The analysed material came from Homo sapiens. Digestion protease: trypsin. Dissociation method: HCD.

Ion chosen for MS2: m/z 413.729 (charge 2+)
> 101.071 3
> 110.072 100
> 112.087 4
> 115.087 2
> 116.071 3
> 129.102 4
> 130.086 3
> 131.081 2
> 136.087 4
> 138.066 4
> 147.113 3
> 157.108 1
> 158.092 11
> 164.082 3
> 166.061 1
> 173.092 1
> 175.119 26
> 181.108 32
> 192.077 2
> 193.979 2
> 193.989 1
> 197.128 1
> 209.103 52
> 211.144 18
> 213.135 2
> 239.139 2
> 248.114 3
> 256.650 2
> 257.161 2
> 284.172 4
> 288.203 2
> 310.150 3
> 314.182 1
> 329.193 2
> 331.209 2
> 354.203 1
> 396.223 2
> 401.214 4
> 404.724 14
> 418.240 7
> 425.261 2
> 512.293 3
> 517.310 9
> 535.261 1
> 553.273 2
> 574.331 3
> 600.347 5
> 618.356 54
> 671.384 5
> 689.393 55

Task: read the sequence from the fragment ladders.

From precursor m/z 413.729 and charge 2+, the neutral mass comes to 825.443 Da.

y ions read from the C-terminal end; the starting point is water plus a proton (19.018):
y1 175.119: +156.101 = R
y 331.209: +156.090 = a gap that may be R, or G + V (this step gives no order)
y 418.240: +87.031 = S
y 517.310: +99.070 = V
y 618.356: +101.046 = T
y 689.393: +71.037 = A
Final y -> MH+: 137.06 = H

b ions, from the N-terminus, starting at a proton (1.007):
b2 209.103: +208.096 = a gap that may be A + H (this step gives no order)
b3 310.150: +101.047 = T
b 553.273: +243.123 = a gap that may be D + K, or R + S (this step gives no order)
(MH+ - H2O) less the final b ion: 255.17 = a gap that may be R + V (this step gives no order)

Joining the ladders at b 553.273 and y 331.209: 57.02 = G
Joining the ladders at b 553.273 and y 175.119: 99.07 = V

HATVSGVR is the matched peptide, and its calculated mass is 825.446 Da.

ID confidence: 0.99
Annotation: 110.072 = H immonium | 689.393 = y7 | 618.356 = y6 | 209.103 = b2 | 181.108 = a2 | 175.119 = y1 | 404.724 = parent-H2O++ | 158.092 = y1-NH3 | 517.310 = y5 | 418.240 = y4 | 600.347 = y6-H2O | 671.384 = y7-H2O | 401.214 = y4-NH3 | 112.087 = R-NH3 immonium | 310.150 = b3 | 553.273 = b6 | 331.209 = y3 | 257.161 = y2-NH3 | 314.182 = y3-NH3 | 173.092 = AT internal | 535.261 = b6-H2O | 157.108 = y1-H2O